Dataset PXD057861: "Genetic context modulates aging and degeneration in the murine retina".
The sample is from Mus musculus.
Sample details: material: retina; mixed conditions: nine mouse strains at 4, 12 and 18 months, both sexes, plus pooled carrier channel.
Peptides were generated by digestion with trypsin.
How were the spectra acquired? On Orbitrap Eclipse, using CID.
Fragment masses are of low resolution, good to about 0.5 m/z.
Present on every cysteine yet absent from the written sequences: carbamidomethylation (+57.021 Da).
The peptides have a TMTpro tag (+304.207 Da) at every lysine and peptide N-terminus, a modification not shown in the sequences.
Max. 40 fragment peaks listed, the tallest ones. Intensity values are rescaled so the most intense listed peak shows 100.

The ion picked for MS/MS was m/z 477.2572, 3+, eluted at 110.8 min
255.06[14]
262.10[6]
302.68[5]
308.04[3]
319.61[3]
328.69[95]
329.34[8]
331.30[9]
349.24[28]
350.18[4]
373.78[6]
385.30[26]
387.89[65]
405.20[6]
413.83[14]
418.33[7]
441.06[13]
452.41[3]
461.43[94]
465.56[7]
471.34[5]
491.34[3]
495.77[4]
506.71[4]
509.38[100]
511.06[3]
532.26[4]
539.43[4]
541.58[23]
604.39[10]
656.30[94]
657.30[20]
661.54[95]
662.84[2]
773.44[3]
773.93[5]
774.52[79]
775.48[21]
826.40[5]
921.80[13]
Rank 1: LWGLFCSSR
ID confidence: 99%
Elemental formula: C59[13C]7H101N15[15N]2O16S
Share of listed intensity explained: 90%
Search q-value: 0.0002
Species: Mus musculus
Peak assignments: y4²⁺ = 255.06 | y2 = 262.10 | y5²⁺ = 328.69 | y3-H2O or b3²⁺ = 331.30 | y3 = 349.24 | y3 isotope = 350.18 | y6²⁺ = 385.30 | b4²⁺ = 387.89 | y7²⁺ = 413.83 | b1 = 418.33 | b5-H2O²⁺ = 452.41 | b5²⁺ = 461.43 | y8²⁺ = 506.71 | y4 = 509.38 | b6²⁺ = 541.58 | b2 = 604.39 | y5 = 656.30 | y5 isotope = 657.30 | b3 = 661.54 | b4 = 774.52 | b4 isotope = 775.48 | y7 = 826.40